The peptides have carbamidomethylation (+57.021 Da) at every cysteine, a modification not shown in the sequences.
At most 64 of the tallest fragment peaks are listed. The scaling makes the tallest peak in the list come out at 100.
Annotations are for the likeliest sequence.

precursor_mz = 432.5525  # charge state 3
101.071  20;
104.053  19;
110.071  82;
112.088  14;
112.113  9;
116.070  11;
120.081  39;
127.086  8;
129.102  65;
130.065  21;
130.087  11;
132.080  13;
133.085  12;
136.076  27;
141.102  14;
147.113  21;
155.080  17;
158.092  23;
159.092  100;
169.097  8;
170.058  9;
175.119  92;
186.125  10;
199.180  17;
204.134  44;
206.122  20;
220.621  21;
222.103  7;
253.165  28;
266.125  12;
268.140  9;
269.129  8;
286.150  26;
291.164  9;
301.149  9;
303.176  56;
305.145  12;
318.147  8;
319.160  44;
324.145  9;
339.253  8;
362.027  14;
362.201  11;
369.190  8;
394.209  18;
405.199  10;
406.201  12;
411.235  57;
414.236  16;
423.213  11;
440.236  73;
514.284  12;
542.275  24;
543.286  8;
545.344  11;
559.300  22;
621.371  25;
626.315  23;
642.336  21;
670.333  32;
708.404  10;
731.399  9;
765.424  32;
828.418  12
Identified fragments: 175.119 is y_1 +R, 303.176 is y_2 +Q, 440.236 is y_3 +H, 220.621 is y_3(2+), 626.315 is y_4 +W, 411.235 is b_3 +[Delta:H(2)C(2)]-IRD, 206.122 is b_3(2+), 542.275 is b_4 +M, 670.333 is b_5 +Q, 158.092 is y_1-NH3, 286.150 is y_2-NH3, 423.213 is y_3-NH3, 305.145 is y_4-NH3(2+), 394.209 is b_3-NH3, 112.113 is a_1, 642.336 is a_5, 266.125 is internal HQ, 324.145 is internal WH, 101.071 is immonium Q, 104.053 is immonium M, 110.071 is immonium H, 112.088 is immonium R-NH3, 159.092 is immonium W
Plausible peptides:
1. [Delta:H(2)C(2)]-IRDMQWHQR: 85%
Calculated monoisotopic mass: 1294.6353 Da; Intensity explained: 53%; Bonds covered: 6 of 8; Protein: Beta-crystallin B2 (Crybb2, P62696); Measured neutral mass: 1294.636 Da; Residues the ladder does not order: I1-D3

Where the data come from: Sample organism: Mus musculus. Proteins were proteolysed with trypsin. Mass spectrometer LTQ Orbitrap Velos, fragmentation HCD.